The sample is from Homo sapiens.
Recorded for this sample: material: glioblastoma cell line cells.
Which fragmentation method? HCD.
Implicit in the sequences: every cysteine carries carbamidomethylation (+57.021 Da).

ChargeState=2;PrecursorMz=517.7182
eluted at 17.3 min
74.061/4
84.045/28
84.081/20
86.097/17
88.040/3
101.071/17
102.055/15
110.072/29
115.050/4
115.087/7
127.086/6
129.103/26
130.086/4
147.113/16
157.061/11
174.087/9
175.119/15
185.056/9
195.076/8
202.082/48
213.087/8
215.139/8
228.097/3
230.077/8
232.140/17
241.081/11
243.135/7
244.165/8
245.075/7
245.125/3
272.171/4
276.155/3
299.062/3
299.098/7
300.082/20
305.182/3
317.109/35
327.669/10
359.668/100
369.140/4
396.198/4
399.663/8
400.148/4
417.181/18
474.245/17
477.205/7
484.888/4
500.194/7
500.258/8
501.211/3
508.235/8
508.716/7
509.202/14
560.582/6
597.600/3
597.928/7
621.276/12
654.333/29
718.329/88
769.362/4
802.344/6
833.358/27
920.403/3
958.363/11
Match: SNDPM[Oxidation]NQGR (very strong)
Chemical formula: C38H63N15O17S; Calculated monoisotopic mass: 1033.4247 Da; Precursor mass error: -2.8 ppm; Intensity explained: 63%; Backbone bonds with an ion: 6 of 8; Protein's organism: Homo sapiens; Measured neutral mass: 1033.422 Da; Residues the ladder does not order: S1-N2, N6-Q7
Fragment assignments:
y(1)+: 175.119
y(2)+: 232.140
y(4)+: 474.245
y(5)+: 621.276
y(6)+: 718.329
y(6)++: 359.668
y(7)+: 833.358
y(7)++: 417.181
b(2)+: 202.082
b(3)+: 317.109
y(6)-CH4SO+: 654.333
y(6)-CH4SO++: 327.669
y(7)-CH4SO+: 769.362
b(2)-NH3+: 185.056
b(3)-H2O+: 299.098
b(3)-NH3+: 300.082
a(2)+: 174.087
precursor-H2O++: 508.716
precursor-NH3++: 509.202
internal DP: 213.087
internal ND: 230.077
immonium Q-NH3: 84.045
immonium D: 88.040
immonium Q: 101.071